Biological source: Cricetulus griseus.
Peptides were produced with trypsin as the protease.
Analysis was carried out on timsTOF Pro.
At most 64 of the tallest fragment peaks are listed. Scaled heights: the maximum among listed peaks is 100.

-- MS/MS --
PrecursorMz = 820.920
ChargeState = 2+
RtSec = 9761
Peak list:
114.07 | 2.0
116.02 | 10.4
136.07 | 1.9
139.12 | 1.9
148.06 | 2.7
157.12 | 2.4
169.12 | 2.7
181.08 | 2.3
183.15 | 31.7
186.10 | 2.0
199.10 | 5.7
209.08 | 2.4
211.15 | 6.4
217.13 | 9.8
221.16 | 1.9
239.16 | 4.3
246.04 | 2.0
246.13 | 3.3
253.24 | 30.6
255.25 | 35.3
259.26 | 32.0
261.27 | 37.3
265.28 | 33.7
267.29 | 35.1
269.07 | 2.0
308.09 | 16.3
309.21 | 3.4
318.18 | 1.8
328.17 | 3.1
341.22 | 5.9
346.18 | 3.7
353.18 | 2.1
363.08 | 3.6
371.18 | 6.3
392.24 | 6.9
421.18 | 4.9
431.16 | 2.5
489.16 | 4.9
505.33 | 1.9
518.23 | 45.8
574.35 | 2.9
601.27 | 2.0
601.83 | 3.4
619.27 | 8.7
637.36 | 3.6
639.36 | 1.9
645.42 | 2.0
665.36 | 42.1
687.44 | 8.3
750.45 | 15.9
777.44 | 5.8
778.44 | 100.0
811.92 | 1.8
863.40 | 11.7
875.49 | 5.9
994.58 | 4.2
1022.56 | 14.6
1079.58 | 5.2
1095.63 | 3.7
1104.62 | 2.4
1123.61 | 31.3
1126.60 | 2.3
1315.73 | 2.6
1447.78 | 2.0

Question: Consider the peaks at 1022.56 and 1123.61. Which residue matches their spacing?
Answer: A residue mass of 101.05, that of threonine (T), matches the observed gap of 101.05.

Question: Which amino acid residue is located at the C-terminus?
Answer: E, glutamate.

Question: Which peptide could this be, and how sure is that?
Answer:
* (+304.21)-SLC(+57.02)IPFTPLC(+57.02)E - 99%

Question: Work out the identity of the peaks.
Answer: 183.15 int IP-CO, 211.15 int IP, 308.09 y_2, 371.18 int C(+57.02)IP, 392.24 b_1, 421.18 y_3, 505.33 b_2, 518.23 y_4, 601.27 y_5-H2O, 619.27 y_5, 637.36 a_3, 665.36 b_3, 750.45 a_4, 778.44 b_4, 811.92 precursor-H2O++, 863.40 y_7, 875.49 b_5, 1022.56 b_6, 1123.61 b_7, 1315.73 b_9-H2O

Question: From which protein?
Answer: Bifunctional glutamate/proline--tRNA ligase (EPRS1, Q7SIA2), residues 1477 to 1487; the same sequence is also encoded elsewhere (other genes: 1).

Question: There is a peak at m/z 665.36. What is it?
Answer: m/z: 665.36 | Ion: b_3 | Description: the first 3 residues (SLC), charge 1+

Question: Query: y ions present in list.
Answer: y2, y3, y4, y5 and y7.

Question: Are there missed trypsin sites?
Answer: No missed cleavages.